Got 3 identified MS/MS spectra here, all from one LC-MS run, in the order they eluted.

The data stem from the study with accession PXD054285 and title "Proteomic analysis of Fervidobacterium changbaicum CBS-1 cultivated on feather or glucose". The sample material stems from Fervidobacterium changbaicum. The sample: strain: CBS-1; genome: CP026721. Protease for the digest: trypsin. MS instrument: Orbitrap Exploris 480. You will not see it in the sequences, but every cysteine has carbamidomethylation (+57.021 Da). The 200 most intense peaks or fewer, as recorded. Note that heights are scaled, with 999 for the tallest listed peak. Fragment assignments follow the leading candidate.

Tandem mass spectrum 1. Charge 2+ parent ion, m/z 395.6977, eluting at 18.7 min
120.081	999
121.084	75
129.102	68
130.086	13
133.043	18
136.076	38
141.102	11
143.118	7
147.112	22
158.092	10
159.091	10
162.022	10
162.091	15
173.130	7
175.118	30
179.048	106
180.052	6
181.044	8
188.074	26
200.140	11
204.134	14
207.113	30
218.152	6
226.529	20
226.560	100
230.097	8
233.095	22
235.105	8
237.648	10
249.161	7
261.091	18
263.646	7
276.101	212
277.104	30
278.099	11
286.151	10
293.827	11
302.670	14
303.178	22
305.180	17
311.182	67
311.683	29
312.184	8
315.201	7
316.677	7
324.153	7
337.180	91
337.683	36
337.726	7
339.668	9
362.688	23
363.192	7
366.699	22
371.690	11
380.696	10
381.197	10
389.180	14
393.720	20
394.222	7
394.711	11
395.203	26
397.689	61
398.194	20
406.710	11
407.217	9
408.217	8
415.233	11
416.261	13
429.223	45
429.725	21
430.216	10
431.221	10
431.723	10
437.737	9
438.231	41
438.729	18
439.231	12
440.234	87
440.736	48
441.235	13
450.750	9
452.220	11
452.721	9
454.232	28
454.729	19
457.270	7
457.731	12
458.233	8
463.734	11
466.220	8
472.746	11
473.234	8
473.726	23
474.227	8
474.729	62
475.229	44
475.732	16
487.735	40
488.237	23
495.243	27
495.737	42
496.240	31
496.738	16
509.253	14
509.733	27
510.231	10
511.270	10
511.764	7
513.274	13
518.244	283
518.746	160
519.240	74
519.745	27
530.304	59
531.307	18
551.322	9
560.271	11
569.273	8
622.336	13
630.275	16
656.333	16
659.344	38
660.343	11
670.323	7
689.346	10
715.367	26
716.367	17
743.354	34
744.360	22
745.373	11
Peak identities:
| m/z | ion |
|---|---|
| 175.12 | y1 |
| 303.18 | y3 |
| 416.26 | y4 |
| 530.30 | y5 |
| 659.34 | y6 |
| 261.09 | b2 |
| 158.09 | y1-17 |
| 286.15 | y3-17 |
| 513.27 | y5-17 |
| 233.10 | a2 |
| 531.31 | y5 13C |
| 660.34 | y6 13C |
Rank 1: MENIGAR - 90%
Share of listed intensity explained: 6%
Taxon: Fervidobacterium changbaicum

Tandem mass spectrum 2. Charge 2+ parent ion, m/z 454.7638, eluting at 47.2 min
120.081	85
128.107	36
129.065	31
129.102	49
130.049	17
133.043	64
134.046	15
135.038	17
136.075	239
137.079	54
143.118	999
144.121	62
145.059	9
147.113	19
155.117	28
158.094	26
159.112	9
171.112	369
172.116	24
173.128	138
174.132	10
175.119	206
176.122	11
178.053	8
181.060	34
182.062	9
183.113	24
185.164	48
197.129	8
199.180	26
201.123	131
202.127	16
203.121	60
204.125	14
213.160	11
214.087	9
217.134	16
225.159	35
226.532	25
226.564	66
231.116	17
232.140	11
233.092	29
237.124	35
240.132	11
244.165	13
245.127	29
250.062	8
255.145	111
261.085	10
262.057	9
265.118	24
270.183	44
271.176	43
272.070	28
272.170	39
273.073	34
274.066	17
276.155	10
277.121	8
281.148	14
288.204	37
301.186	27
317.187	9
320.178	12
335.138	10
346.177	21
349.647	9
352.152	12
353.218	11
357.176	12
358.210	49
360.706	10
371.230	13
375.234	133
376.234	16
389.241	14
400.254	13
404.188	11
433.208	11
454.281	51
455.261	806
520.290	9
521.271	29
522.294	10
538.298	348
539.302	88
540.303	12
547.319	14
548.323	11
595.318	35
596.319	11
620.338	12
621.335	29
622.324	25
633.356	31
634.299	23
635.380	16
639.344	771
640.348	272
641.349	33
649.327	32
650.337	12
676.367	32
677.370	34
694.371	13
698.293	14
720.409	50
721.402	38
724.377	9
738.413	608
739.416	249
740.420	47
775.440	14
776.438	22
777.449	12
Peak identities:
| m/z | ion |
|---|---|
| 175.12 | y1 |
| 288.20 | y2 |
| 375.23 | y3 |
| 538.30 | y4 |
| 639.34 | y5 |
| 320.18 | y5^2 |
| 738.41 | y6 |
| 171.11 | b2 |
| 270.18 | b3 |
| 371.23 | b4 |
| 158.09 | y1-17 |
| 271.18 | y2-17 |
| 358.21 | y3-17 |
| 520.29 | y4-18 |
| 521.27 | y4-17 |
| 622.32 | y5-17 |
| 720.41 | y6-18 |
| 360.71 | y6-18^2 |
| 353.22 | b4-18 |
| 143.12 | a2 |
| 173.13 | internal VT-28 |
| 183.11 | internal VT-18 |
| 185.16 | internal IV-28 |
| 201.12 | internal VT |
| 213.16 | internal IV |
| 237.12 | internal TY-28 |
| 265.12 | internal TY |
| 352.15 | internal TYS |
| 136.08 | immonium Y |
| 137.08 | immonium Y 13C |
| 144.12 | a2 13C |
| 172.12 | b2 13C |
| 174.13 | internal VT-28 13C |
| 176.12 | y1 13C |
| 202.13 | internal VT 13C |
| 376.23 | y3 13C |
| 539.30 | y4 13C |
| 540.30 | y4 13C2 |
| 640.35 | y5 13C |
| 641.35 | y5 13C2 |
| 739.42 | y6 13C |
| 740.42 | y6 13C2 |
Rank 1: GIVTYSIR - 99%
Share of listed intensity explained: 68%
Taxon: Fervidobacterium changbaicum

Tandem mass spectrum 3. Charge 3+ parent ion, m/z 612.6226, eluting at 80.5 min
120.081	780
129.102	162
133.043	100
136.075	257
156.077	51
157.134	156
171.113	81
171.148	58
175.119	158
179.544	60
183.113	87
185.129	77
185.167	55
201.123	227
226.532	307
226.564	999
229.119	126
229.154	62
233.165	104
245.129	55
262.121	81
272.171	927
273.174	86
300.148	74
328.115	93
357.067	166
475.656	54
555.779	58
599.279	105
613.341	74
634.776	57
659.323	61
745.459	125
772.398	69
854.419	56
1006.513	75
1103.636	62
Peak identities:
| m/z | ion |
|---|---|
| 175.12 | y1 |
| 272.17 | y2 |
| 599.28 | y5 |
| 262.12 | b2 |
| 659.32 | b5 |
| 1006.51 | b8 |
| 328.12 | internal PDD |
| 120.08 | immonium F |
| 133.04 | immonium C(cam) |
| 136.08 | immonium Y |
| 273.17 | y2 13C |
Rank 1: FNLFHLYACAPDDPR - 90%
Share of listed intensity explained: 44%
Taxon: Fervidobacterium changbaicum